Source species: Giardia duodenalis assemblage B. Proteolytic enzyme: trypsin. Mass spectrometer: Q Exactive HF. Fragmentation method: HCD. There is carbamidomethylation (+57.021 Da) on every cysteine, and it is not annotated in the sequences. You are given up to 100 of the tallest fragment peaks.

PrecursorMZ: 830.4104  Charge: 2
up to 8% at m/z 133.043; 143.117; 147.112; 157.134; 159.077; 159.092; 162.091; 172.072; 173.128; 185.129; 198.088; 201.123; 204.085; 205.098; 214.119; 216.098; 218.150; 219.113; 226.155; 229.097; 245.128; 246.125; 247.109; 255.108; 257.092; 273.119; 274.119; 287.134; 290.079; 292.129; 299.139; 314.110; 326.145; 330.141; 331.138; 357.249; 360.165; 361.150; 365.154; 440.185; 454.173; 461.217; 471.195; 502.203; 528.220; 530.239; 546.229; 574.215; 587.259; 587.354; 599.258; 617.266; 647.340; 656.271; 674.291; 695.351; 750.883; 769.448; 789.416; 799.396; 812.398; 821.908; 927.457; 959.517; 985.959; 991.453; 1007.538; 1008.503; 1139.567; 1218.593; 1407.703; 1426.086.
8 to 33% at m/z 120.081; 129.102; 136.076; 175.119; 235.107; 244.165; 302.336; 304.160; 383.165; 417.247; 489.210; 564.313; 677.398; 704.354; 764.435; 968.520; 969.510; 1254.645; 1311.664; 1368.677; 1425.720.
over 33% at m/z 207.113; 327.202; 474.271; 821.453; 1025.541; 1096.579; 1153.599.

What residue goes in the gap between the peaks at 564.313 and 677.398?
A gap of 113.085 fits leucine or isoleucine (L/I), residue mass 113.084.

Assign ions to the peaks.
175.12 (y1) | 304.16 (y2) | 417.25 (y3) | 564.31 (y4) | 677.40 (y5) | 764.44 (y6) | 821.45 (y7) | 968.52 (y8) | 1025.54 (y9) | 1096.58 (y10) | 1153.60 (y11) | 1254.65 (y12) | 1311.66 (y13) | 1368.68 (y14) | 1425.72 (y15) | 235.11 (b2) | 292.13 (b3) | 287.13 (y2-NH3) | 1007.54 (y9-H2O) | 1008.50 (y9-NH3) | 647.34 (y13-H2O++) | 1407.70 (y15-H2O) | 704.35 (y15-H2O++) | 274.12 (b3-H2O) | 331.14 (b4-H2O) | 489.21 (b6-H2O) | 546.23 (b7-H2O) | 617.27 (b8-H2O) | 674.29 (b9-H2O) | 207.11 (a2) | 159.08 (internal GT) | 172.07 (internal GGG) | 173.13 (internal SL-CO) | 198.09 (internal GGT-H2O) | 201.12 (internal SL) | 205.10 (internal FG) | 216.10 (internal GGT) | 273.12 (internal GGGT) | 120.08 (imm(F))

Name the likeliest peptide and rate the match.
SFGGGTGAGFGSLFLER
Confidence: very strong